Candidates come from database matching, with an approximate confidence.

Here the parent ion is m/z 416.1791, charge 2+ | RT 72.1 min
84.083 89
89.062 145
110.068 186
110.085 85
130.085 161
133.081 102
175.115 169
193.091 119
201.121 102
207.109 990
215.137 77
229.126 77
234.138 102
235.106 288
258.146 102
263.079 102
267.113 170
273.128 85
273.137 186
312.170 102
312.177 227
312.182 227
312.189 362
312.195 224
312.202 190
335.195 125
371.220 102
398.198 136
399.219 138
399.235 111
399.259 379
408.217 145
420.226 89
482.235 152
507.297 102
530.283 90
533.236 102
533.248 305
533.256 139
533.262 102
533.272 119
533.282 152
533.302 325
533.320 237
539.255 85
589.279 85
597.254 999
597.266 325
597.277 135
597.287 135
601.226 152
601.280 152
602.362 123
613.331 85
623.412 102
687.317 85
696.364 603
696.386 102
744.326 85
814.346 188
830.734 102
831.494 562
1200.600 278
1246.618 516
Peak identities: y3 +TSK = 335.20; y4 +M(+15.99) = 482.24; y5 +D = 597.25; y6 +F = 744.33; b2 +SF = 235.11; y1-NH3 = 130.09; y5-CH4SO = 533.26; a2 = 207.11
Peptide call: SFDM(+15.99)TSK (confident)
PTMs: oxidation on M4; Precursor error: -5.3 ppm; Bonds covered: 4 of 6; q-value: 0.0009

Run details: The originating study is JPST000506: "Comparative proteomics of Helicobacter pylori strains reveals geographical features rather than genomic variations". Experimental condition: organism: Helicobacter pylori. The proteins had been digested by trypsin.